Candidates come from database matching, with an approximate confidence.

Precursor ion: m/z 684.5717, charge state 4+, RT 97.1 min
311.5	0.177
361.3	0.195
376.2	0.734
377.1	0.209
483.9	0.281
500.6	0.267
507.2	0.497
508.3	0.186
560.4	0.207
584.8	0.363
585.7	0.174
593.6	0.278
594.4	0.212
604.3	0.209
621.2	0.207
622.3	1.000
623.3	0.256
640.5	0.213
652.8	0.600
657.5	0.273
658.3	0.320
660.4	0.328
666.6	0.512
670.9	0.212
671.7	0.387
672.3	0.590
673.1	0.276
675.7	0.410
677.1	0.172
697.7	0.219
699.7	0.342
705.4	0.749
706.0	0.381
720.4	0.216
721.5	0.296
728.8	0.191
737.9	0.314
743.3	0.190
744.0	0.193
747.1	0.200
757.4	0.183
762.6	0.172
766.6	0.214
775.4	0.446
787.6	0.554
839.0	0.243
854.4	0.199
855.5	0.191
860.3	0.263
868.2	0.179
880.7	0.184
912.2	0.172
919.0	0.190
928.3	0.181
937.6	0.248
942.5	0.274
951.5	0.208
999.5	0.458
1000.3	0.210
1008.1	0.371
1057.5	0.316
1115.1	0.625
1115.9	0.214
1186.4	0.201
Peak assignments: 376.2 y1 +K(+229.16); 507.2 y2 +M; 622.3 y3 +D; 721.5 y4 +V; 361.3 y4++; 640.5 y10++; 697.7 y11++ +N; 747.1 y12++ +V; 775.4 y13++ +G; 919.0 y15++ +TW; 500.6 b8++; 1186.4 b9 +W; 593.6 b9++; 671.7 b11++ +GV; 728.8 b12++ +N; 757.4 b13++ +G; 951.5 b17++; 1008.1 b18++ +L; 1057.5 b19++ +V; 1115.1 b20++ +D; 604.3 y3-H2O; 942.5 b17-H2O++; 377.1 y1 isotope; 508.3 y2 isotope; 623.3 y3 isotope
Sequences that fit:
#1 HTQENC(+57.02)ETWGVNGETGTLVDMK(+229.16)	99%
Calculated monoisotopic mass: 2734.2530 Da | Precursor error: +1.7 ppm | Bonds covered: 12 of 21 | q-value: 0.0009 | Taxon: Homo sapiens | Neutral mass: 2734.258 Da | Residues the ladder does not order: H1-E7, E14-T17

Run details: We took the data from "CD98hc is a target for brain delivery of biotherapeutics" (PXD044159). The sample was obtained from Homo sapiens. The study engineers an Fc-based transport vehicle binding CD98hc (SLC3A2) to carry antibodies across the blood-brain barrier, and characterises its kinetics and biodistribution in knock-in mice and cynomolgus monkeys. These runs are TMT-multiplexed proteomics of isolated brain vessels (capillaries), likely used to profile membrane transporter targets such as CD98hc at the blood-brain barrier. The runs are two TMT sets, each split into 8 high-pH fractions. enzyme=trypsin. Acquisition: CID on Orbitrap Fusion. Fragments were measured at unit resolution, so match them within 0.5 m/z.